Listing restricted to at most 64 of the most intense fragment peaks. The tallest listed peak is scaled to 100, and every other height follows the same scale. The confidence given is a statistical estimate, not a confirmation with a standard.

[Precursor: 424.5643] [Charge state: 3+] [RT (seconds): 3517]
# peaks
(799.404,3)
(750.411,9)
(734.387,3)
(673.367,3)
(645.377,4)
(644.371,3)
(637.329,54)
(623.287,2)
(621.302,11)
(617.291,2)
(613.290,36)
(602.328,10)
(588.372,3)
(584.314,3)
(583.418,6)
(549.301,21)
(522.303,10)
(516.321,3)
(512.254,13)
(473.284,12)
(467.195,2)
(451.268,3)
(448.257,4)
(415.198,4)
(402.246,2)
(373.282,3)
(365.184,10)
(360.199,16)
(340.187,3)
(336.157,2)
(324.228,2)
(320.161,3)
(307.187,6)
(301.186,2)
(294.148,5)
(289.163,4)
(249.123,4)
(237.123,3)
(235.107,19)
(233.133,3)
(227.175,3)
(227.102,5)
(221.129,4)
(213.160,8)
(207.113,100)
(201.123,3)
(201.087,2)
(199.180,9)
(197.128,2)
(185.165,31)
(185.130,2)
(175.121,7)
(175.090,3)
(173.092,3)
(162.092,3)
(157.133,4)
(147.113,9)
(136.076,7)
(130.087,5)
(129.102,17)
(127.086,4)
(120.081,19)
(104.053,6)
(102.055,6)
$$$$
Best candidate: MKPELAELANR, probability 90%
Formula: C54H94N16O17S | Precursor error: +0.6 ppm | Share of listed intensity explained: 16% | Bonds covered: 6 of 10 | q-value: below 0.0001 | Observed mass: 1270.671 Da | Order taken from the database: M1-L5
Marked peaks: 102.055 = Imm-E | 104.053 = Imm-M | 175.121 = y1 | 235.107 = b4-NH3^2 | 289.163 = y2 | 360.199 = y3 | 473.284 = y4 | 584.314 = y5-H2O | 602.328 = y5 | 673.367 = y6 | 799.404 = b7

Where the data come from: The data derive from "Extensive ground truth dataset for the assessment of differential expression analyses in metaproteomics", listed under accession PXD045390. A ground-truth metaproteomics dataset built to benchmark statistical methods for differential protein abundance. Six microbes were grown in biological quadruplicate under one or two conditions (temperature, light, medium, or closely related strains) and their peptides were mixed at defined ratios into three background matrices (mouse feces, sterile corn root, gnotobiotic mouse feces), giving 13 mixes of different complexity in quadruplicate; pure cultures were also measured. Enzyme: trypsin. The instrument in this experiment was Orbitrap Exploris 480; ions were fragmented by HCD.